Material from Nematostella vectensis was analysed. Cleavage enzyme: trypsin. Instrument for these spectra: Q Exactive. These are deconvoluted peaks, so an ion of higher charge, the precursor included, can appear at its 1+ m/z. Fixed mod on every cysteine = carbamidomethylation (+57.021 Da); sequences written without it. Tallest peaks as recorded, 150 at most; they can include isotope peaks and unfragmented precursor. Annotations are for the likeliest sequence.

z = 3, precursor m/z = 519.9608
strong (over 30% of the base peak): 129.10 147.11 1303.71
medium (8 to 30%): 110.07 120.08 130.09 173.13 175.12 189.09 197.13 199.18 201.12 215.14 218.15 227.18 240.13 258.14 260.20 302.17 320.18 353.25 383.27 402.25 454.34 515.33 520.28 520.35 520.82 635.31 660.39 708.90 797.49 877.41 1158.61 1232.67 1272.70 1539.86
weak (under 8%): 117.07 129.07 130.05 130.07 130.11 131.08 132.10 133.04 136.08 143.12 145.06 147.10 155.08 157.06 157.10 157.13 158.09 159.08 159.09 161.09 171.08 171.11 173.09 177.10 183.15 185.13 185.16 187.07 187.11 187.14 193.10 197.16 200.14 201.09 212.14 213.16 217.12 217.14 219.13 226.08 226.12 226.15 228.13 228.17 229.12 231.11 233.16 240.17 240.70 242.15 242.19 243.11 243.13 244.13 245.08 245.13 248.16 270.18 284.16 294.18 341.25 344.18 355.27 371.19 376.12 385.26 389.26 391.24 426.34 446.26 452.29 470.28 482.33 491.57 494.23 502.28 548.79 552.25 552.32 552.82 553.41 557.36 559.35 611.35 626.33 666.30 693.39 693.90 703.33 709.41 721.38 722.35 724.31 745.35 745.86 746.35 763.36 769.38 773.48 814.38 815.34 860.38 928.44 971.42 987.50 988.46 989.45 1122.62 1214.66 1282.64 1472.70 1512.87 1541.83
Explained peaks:
147.11: y1+
260.20: y2+
391.24: y3+
635.31: y5+
763.36: y6+
877.41: y7+
228.17: b2+
341.25: b3+
454.34: b4+
553.41: b5+
129.10: y1-H2O+
130.09: y1-NH3+
242.19: y2-H2O+
746.35: y6-NH3+
860.38: y7-NH3+
494.23: y8-H2O++
389.26: b7-H2O++
426.34: a4+
Proposed sequence: VKLLVQNQDEMLK
Est. probability: 99%
Other contenders: none found
Calculated mass: 1556.8596 Da | Precursor mass error: +0.6 ppm | Matched intensity: 25% | Bond coverage: 10 of 12 | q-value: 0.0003 | Precursor neutral mass: 1556.861 Da | Stretches of unproven order: V1-K2, D9-E10